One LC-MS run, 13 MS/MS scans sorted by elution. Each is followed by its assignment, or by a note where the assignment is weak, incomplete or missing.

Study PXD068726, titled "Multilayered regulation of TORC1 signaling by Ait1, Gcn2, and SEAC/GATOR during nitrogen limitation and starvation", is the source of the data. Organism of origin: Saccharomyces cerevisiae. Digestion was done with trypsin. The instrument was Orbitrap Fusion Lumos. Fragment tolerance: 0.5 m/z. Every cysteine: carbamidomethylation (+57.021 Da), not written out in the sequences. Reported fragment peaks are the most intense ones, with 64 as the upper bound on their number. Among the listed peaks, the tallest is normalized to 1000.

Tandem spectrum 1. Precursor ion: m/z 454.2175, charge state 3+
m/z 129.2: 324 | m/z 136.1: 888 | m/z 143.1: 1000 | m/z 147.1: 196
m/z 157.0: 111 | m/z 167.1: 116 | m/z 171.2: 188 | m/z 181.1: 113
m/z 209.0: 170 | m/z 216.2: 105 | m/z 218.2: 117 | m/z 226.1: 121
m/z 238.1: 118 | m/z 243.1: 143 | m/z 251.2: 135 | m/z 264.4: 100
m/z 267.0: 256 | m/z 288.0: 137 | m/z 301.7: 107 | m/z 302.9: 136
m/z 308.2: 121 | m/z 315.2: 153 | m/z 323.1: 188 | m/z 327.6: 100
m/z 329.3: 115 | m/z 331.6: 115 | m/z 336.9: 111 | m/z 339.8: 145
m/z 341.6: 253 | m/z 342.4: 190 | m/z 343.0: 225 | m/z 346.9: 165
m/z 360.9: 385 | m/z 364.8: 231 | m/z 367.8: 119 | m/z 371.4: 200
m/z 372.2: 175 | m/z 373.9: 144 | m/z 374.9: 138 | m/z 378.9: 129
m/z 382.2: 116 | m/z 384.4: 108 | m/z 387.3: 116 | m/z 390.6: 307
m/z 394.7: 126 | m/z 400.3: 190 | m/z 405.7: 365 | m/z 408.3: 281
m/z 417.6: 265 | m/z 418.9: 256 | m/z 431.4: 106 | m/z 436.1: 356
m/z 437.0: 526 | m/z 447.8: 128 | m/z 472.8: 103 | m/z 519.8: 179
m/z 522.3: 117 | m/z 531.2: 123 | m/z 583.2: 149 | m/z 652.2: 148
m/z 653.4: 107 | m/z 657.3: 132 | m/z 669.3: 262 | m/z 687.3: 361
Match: GLYNKSS[+79.9663]QGQAK 0.60; or GLYNKS[+79.9663]SQGQAK 0.30; or GLY[+79.9663]NKSSQGQAK 0.10
Too few site-determining ions to place the modification firmly.
Assigned peaks under the best match: y1-H2O (129.2), Imm-Y (136.1), a2 (143.1), y1 (147.1), b2 (171.2), y2 (218.2), y5 (531.2), y11^2 (652.2)

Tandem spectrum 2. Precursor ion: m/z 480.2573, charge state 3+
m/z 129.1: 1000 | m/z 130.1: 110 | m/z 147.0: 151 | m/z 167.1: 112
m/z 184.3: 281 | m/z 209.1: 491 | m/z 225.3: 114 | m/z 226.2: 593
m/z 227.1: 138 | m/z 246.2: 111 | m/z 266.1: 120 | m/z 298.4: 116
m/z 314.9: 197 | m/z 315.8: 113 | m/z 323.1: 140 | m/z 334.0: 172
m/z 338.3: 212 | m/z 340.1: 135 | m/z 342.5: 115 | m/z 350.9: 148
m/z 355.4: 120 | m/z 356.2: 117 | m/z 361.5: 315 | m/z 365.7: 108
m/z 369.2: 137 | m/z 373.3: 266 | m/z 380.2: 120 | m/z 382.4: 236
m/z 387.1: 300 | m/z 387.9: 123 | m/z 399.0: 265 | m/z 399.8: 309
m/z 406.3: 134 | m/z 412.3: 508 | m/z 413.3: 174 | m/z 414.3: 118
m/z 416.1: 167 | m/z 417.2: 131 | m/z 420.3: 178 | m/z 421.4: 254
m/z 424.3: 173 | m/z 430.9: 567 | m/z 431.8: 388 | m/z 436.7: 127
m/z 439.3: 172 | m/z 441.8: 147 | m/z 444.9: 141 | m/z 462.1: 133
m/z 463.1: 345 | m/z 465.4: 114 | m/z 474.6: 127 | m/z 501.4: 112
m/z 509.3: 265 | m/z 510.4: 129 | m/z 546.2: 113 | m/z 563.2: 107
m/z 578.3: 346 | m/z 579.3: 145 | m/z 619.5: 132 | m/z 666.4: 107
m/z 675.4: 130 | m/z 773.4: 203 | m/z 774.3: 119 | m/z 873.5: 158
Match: NKPKPTPPS[+79.9663]PPAK 0.99
Intensity explained: 31%
Assigned peaks: y1-H2O (129.1), y1 (147.0), b6^2 (334.0), b3 (340.1), b7^2 (382.4), y11^3 (399.8), y4 (412.3), y4 13C (413.3), b8^2 (430.9), b9-H3PO4^2 (465.4), precursor-H2O^3 (474.6), b6 (666.4), y7 (773.4), y7 13C (774.3), y9-H3PO4 (873.5)

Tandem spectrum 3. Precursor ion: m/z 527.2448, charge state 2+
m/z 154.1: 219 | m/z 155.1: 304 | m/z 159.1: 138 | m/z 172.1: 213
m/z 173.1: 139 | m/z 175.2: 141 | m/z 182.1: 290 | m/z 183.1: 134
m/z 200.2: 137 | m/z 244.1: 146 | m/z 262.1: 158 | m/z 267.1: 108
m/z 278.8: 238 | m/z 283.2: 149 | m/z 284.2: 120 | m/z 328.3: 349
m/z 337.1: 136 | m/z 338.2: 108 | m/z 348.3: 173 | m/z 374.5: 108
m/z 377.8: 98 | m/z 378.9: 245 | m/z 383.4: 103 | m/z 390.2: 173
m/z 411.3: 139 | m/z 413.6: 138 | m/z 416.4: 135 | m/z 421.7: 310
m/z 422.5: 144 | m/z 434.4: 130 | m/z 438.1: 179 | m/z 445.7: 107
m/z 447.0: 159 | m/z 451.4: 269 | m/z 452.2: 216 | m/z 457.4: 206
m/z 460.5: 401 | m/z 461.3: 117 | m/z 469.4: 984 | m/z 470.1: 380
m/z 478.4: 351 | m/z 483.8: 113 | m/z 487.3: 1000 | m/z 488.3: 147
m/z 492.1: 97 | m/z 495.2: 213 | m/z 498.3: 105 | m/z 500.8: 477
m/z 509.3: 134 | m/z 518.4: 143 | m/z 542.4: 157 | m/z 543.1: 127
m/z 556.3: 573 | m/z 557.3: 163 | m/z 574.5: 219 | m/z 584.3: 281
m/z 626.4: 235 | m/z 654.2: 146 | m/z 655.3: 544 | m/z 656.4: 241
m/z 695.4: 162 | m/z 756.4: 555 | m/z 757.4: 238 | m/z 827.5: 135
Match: QATVS[+79.9663]PNTR 0.75; or QAT[+79.9663]VSPNTR 0.25
Too few site-determining ions to place the modification firmly.
Assigned peaks under the best match: a2 (172.1), y1 (175.2), b2-H2O (182.1), b2 (200.2), b3-H2O (283.2), y3 (390.2), precursor-H3PO4^2 (478.4), y4 (487.3), y4 13C (488.3), precursor-H2O^2 (518.4), y5-H3PO4 (556.3), y5-H3PO4 13C (557.3), y5 (654.2), y6-H3PO4 (655.3), y6-H3PO4 13C (656.4), y7-H3PO4 (756.4), y7-H3PO4 13C (757.4), y8-H3PO4 (827.5)

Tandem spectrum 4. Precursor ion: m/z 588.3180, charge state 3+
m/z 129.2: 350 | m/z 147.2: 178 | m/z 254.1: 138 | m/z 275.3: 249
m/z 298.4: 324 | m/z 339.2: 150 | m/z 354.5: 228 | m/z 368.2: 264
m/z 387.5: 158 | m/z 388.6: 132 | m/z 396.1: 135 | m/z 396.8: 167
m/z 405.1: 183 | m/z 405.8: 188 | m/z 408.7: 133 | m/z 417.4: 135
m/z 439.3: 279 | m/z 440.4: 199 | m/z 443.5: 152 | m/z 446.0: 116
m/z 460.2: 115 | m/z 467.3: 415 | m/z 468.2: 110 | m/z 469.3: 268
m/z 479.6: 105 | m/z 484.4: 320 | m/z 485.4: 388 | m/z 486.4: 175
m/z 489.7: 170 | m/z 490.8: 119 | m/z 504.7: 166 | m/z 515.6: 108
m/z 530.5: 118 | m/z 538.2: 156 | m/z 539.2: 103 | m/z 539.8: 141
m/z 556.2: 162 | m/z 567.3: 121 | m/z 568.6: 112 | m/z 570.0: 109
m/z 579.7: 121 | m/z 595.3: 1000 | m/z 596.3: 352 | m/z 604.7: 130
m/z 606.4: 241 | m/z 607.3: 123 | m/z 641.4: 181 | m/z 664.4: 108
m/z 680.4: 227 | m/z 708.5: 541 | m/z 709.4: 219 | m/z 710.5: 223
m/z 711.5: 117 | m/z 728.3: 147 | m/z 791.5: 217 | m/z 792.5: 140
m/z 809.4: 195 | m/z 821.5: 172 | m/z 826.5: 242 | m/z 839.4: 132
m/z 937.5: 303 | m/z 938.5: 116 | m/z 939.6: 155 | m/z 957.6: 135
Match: RPNVQLTQSSS[+79.9663]PIKK 0.90; or RPNVQLTQSS[+79.9663]SPIKK 0.05
Too few site-determining ions to place the modification firmly.
Intensity explained: 47%
Assigned peaks under the best match: a1 or y1-H2O (129.2), y1 (147.2), b2 (254.1), y2 (275.3), b5^2 (298.4), b3 (368.2), a4 (439.3), b4 (467.3), b4 13C (468.2), y4 (485.4), b5 (595.3), b5 13C (596.3), y6-H3PO4 (641.4), b6 (708.5), b6 13C (709.4), b7-H2O (791.5), b7-H2O 13C (792.5), y7 (826.5), b8 (937.5), b8 13C (938.5)

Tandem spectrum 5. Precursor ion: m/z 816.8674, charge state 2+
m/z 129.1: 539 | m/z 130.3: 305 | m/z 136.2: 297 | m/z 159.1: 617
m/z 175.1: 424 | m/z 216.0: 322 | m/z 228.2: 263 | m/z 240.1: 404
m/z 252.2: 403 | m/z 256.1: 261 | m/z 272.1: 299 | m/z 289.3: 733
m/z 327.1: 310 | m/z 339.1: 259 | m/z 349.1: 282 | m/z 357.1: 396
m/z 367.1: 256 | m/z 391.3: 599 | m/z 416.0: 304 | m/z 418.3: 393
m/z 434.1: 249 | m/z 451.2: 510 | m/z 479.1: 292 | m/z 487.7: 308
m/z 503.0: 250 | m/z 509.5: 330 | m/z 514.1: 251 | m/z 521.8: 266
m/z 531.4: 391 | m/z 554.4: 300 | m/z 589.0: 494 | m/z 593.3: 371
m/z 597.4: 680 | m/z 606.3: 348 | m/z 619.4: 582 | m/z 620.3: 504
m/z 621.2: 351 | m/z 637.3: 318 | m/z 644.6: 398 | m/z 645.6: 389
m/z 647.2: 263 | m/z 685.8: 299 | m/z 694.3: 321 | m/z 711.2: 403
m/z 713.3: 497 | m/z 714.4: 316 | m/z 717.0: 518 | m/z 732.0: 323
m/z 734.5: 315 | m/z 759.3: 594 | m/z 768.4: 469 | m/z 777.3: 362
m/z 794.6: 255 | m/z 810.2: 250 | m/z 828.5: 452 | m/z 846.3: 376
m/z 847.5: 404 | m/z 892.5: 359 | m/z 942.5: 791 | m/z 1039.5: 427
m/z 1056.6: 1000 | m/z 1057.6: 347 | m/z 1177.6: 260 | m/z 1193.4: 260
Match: INNHNNDS[+79.9663]ILENR 0.99
Intensity explained: 29%
Assigned peaks: y1 (175.1), b2 (228.2), y2-NH3 (272.1), y2 (289.3), y3 (418.3), b4 (479.1), b9-H3PO4^2 (503.0), y4 (531.4), b5 (593.3), y5 (644.6), y6-H3PO4 (713.3), y7-H3PO4 (828.5), y8-H3PO4 (942.5), y9-H3PO4 (1056.6), y9-H3PO4 13C (1057.6), y10-H3PO4 (1193.4)

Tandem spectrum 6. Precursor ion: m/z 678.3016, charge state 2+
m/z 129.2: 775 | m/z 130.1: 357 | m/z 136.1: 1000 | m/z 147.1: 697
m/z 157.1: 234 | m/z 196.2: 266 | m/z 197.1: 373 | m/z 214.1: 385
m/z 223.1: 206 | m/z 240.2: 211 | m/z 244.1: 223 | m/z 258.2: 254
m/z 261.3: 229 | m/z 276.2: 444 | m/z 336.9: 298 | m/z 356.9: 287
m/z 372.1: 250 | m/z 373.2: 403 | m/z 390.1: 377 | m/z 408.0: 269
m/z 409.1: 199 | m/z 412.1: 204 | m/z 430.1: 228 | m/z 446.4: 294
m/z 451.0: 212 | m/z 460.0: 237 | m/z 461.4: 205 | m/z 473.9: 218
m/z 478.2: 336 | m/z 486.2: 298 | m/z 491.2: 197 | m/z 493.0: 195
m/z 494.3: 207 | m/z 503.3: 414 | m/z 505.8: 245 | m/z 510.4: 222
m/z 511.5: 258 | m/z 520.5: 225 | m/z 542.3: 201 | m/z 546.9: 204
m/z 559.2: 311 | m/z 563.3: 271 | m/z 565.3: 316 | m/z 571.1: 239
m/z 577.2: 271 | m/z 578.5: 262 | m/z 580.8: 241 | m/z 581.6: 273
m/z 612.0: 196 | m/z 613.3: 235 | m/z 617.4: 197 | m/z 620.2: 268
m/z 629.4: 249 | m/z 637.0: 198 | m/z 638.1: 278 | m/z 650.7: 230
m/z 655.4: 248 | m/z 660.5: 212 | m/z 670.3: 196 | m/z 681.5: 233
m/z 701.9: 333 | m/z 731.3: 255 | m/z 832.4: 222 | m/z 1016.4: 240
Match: QLS[+79.9663]DTNNLNEK 0.95
Intensity explained: 29%
Assigned peaks: y1-H2O (129.2), y1 (147.1), a2 (214.1), y2-H2O (258.2), y2 (276.2), y3-H2O (372.1), y3 (390.1), y4-NH3 (486.2), y4 (503.3), y10-H3PO4^2 (565.3), y5 (617.4), precursor-H3PO4^2 (629.4), y6 (731.3), y7 (832.4), y9-H3PO4 (1016.4)

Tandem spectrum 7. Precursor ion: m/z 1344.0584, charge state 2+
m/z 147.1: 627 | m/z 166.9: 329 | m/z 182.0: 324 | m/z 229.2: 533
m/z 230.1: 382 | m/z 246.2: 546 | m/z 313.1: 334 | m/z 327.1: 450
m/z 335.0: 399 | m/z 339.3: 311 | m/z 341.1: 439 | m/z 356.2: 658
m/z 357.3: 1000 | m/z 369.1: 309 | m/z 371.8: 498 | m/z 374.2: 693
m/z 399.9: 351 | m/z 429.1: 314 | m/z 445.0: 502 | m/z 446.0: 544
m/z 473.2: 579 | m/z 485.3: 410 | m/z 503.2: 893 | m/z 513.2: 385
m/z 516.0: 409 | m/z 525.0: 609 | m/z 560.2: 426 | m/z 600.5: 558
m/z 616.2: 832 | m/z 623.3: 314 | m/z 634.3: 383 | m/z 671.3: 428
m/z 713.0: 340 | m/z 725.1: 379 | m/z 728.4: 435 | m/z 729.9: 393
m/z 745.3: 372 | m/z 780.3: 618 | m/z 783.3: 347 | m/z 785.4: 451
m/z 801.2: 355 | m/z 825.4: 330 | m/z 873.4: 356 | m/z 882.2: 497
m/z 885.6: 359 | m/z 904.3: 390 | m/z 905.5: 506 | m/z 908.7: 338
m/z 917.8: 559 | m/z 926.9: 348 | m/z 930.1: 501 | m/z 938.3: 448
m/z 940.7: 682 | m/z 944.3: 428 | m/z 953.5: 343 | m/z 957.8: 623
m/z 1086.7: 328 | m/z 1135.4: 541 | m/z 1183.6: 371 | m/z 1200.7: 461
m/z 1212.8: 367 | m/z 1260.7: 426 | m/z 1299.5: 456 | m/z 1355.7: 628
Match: SENNDQNDVDEES[+79.9663]EEKEIEQVK 0.98
Intensity explained: 19%
Assigned peaks: y1 (147.1), y2 (246.2), b3-H2O (313.1), y3-H2O (356.2), y3 (374.2), y4 (503.2), b5 (560.2), y5 (616.2), y6 (745.3), y7 (873.4)

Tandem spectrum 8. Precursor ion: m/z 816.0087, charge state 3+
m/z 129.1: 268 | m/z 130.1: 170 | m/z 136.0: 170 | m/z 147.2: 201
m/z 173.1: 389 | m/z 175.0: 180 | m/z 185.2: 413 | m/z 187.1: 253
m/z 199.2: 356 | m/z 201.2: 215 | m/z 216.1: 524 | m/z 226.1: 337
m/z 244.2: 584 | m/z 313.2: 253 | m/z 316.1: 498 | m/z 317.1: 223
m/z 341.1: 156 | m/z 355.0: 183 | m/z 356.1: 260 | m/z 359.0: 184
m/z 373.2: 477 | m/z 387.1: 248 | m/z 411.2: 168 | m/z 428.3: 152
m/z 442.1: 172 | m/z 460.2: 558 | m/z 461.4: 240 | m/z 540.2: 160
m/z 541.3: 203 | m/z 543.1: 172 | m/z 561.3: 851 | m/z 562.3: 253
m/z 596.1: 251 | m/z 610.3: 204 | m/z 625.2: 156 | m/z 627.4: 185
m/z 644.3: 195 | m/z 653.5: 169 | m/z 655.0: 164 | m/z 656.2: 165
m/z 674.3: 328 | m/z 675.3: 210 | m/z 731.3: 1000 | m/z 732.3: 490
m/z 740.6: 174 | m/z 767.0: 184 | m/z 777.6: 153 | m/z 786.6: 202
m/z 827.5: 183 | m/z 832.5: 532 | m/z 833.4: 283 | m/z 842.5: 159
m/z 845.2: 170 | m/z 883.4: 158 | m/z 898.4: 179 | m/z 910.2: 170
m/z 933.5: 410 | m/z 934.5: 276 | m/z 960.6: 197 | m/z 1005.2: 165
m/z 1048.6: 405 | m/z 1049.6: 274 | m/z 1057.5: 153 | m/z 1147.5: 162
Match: NESNDAEVS[+79.9663]ENEDTTGLTSPTR 0.80; or NES[+79.9663]NDAEVSENEDTTGLTSPTR 0.20
Too few site-determining ions to place the modification firmly.
Assigned peaks under the best match: y1 (175.0), a2 (216.1), b2-H2O (226.1), b2 (244.2), b3-H2O (313.2), y3-NH3 (356.1), y3 (373.2), y4 (460.2), b5-NH3 or y5-H2O (543.1), y5 (561.3), y5 13C (562.3), y6 (674.3), y7 (731.3), y7 13C (732.3), y8 (832.5), y8 13C (833.4), y9 (933.5), y9 13C (934.5), y10 (1048.6), y10 13C (1049.6), b10-H3PO4 (1057.5)

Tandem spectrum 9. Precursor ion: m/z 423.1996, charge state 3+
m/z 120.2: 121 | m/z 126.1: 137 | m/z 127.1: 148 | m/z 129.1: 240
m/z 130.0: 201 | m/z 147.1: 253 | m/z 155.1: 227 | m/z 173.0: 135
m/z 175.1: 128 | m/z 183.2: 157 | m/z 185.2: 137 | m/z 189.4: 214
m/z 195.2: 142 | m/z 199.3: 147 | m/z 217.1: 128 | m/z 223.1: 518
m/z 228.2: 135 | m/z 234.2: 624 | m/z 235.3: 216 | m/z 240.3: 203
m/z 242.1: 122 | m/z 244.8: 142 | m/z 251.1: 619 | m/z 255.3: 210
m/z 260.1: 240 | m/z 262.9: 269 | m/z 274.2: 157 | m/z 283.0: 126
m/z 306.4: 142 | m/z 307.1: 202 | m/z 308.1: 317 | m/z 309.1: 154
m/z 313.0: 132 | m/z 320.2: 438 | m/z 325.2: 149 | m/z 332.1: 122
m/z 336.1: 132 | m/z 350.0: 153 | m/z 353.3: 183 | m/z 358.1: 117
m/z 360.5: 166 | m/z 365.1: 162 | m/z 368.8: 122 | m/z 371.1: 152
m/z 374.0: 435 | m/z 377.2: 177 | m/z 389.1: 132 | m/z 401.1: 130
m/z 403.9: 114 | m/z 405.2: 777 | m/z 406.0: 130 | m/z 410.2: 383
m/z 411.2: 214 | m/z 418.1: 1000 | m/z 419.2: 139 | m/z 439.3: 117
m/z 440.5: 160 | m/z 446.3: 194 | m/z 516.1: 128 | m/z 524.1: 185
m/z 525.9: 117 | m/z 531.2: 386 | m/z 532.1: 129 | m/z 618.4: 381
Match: LHGPFSLS[+79.9663]DSK 0.85; or LHGPFS[+79.9663]LSDSK 0.05; or LHGPFSLSDS[+79.9663]K 0.05
Too few site-determining ions to place the modification firmly.
Intensity explained: 36%
Assigned peaks under the best match: y1 (147.1), a2 (223.1), y2 (234.2), b2 (251.1), b3 (308.1), b6^2 (320.2), y3-NH3 (332.1), a4 or b7^2 (377.2), b4 (405.2), b4 13C (406.0), y4-H3PO4 (418.1), y4-H3PO4 13C (419.2), y4 (516.1)

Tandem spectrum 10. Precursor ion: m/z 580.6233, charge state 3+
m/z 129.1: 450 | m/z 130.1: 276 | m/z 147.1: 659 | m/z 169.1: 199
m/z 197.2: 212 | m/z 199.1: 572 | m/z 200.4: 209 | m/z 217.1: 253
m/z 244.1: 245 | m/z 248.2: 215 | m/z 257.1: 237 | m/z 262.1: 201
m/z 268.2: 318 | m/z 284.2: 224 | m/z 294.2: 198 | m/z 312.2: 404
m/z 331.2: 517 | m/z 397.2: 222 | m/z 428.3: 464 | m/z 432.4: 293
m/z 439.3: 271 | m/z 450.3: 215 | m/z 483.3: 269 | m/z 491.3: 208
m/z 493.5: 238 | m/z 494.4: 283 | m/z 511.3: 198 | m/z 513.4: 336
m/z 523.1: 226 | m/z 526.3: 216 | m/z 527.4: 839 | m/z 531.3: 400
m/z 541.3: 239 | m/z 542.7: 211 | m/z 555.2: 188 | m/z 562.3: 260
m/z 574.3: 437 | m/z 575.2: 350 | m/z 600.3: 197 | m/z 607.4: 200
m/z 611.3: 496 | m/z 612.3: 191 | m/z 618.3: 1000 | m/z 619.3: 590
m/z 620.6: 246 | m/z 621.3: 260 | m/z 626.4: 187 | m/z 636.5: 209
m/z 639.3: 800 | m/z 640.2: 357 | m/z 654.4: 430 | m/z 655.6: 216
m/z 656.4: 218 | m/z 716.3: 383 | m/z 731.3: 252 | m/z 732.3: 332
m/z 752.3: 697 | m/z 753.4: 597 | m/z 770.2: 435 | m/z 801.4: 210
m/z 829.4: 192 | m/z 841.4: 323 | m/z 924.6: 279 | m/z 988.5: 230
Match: RDS[+79.9663]SIIM[+15.9949]ANEPVAIK 0.70; or RDSS[+79.9663]IIM[+15.9949]ANEPVAIK 0.30
Too few site-determining ions to place the modification firmly.
Assigned peaks under the best match: a1 or y1-H2O (129.1), y1 (147.1), a2 (244.1), y3 (331.2), b7^2 (450.3), y5 (527.4), b5-H3PO4 (541.3), b9^2 (542.7), b10^2 (607.4), b5-H2O (621.3), b5 (639.3), b5 13C (640.2), b6-H3PO4 (654.4), b6-H3PO4 13C (655.6), y6 (656.4), b6 (752.3), b7-H3PO4 (801.4), y8 (841.4), y9 (988.5)

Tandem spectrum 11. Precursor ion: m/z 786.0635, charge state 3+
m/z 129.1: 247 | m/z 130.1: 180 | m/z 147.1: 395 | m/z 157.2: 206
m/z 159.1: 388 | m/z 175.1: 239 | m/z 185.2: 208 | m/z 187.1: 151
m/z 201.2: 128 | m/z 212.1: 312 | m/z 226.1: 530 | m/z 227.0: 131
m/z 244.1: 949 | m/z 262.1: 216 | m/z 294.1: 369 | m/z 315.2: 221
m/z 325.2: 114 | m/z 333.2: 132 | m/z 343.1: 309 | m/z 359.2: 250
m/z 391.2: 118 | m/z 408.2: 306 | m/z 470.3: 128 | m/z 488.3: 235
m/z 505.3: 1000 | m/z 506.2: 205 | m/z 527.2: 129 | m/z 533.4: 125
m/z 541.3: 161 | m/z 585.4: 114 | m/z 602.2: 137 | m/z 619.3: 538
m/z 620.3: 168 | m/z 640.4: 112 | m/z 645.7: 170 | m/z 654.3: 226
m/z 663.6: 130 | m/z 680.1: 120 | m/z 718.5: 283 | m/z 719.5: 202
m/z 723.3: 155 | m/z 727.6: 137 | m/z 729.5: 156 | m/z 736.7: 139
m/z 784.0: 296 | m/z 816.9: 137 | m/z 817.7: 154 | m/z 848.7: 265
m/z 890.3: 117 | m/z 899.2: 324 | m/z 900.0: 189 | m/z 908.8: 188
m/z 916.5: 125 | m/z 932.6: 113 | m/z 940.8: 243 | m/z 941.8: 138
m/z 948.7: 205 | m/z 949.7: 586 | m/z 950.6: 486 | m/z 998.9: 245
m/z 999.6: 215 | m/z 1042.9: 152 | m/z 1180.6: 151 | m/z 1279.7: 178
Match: SSSVTTELQRPSS[+79.9663]VVVNPNFK 0.50; or SSSVTTELQRPS[+79.9663]SVVVNPNFK 0.45
Too few site-determining ions to place the modification firmly.
Assigned peaks under the best match: y1-H2O (129.1), y1 (147.1), b2 (175.1), b3-H2O (244.1), b3 (262.1), y2 (294.1), a4 (333.2), b4-H2O (343.1), y3-NH3 (391.2), y3 (408.2), y4 (505.3), y4 13C (506.2), y5-NH3 (602.2), y5 (619.3), y5 13C (620.3), y12-H3PO4^2 (663.6), y6 (718.5), y13-H3PO4^2 (727.6), y14-H3PO4^2 (784.0), y16-H3PO4^2 (899.2), y8 or b9-NH3 (916.5), y17-H3PO4^2 (949.7)

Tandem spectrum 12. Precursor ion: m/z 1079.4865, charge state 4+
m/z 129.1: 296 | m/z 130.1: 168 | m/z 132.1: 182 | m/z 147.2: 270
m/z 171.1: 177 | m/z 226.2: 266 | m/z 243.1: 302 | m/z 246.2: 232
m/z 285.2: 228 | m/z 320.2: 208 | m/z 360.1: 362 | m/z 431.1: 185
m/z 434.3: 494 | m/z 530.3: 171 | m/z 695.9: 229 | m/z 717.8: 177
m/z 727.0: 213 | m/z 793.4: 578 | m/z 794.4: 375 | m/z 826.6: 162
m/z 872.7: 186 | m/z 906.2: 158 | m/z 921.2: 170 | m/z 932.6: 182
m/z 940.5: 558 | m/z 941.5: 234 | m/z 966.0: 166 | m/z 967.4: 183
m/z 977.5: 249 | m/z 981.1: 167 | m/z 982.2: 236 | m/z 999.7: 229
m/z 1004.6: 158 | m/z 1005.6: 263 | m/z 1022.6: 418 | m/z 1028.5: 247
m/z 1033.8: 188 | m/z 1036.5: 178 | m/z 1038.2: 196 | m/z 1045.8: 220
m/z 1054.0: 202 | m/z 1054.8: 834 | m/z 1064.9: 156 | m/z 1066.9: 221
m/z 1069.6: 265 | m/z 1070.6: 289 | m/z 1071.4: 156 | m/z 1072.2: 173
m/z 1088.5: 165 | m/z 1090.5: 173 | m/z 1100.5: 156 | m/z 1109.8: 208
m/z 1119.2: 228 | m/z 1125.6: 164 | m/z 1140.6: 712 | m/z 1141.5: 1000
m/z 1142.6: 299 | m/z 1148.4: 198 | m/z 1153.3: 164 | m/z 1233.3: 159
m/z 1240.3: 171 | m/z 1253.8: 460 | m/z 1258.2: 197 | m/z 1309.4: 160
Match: STNQS[+79.9663]NENDQSSLSQHNEKPGSAQFEHIAEFPFDSTVK 0.25; or STNQSNENDQSS[+79.9663]LSQHNEKPGSAQFEHIAEFPFDSTVK 0.15; or STNQSNENDQSSLS[+79.9663]QHNEKPGSAQFEHIAEFPFDSTVK 0.15; or STNQSNENDQS[+79.9663]SLSQHNEKPGSAQFEHIAEFPFDSTVK 0.15; or another sequence or form 0.30
Too few site-determining ions to place the modification firmly.
Assigned peaks under the best match: y1-H2O (129.1), y1 (147.2), b2-H2O (171.1), y2 (246.2), b3-H2O (285.2), b4 (431.1), y4 (434.3), y12^2 (695.9), y7 (793.4), y7 13C (794.4), y23^3 (872.7), y8 (940.5), y8 13C (941.5), y26^3 (982.2), y18^2 (1005.6), y19^2 (1054.0), precursor-H3PO4^4 (1054.8), y9 (1069.6), b10-H3PO4 (1100.5), y10 (1140.6), y11 (1253.8)

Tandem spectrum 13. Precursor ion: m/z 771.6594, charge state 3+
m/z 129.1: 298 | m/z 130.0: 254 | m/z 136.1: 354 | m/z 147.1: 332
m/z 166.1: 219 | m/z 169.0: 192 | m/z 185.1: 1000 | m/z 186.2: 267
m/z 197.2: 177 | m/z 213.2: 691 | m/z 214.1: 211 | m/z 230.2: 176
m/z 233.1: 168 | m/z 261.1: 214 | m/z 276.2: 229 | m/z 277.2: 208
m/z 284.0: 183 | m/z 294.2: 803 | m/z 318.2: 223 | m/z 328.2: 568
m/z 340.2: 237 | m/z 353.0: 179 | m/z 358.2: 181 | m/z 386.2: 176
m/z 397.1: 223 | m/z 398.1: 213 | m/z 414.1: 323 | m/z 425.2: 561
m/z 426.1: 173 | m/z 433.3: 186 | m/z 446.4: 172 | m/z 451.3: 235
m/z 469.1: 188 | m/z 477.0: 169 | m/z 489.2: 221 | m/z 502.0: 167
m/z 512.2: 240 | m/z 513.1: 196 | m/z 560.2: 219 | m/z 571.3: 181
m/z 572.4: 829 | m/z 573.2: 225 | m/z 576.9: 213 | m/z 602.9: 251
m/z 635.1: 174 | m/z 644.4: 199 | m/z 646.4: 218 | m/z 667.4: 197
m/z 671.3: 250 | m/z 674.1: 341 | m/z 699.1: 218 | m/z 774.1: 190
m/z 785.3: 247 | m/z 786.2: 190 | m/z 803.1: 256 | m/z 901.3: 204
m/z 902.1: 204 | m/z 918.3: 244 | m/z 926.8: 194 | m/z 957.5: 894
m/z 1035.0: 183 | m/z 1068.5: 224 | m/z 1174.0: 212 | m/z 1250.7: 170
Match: IVDPYGGS[+79.9663]DDEQGDNVFMFK 0.85; or IVDPY[+79.9663]GGSDDEQGDNVFMFK 0.10
Too few site-determining ions to place the modification firmly.
Intensity explained: 43%
Assigned peaks under the best match: y1-H2O (129.1), Imm-Y (136.1), y1 (147.1), a2 (185.1), b2 (213.2), y2-H2O (276.2), y2 (294.2), b3 (328.2), y3 or b4 (425.2), y4 (572.4), y4 13C (573.2), y5 (671.3), y6 (785.3), y8 (957.5), b19-H3PO4^2 (1035.0), y9-NH3 (1068.5)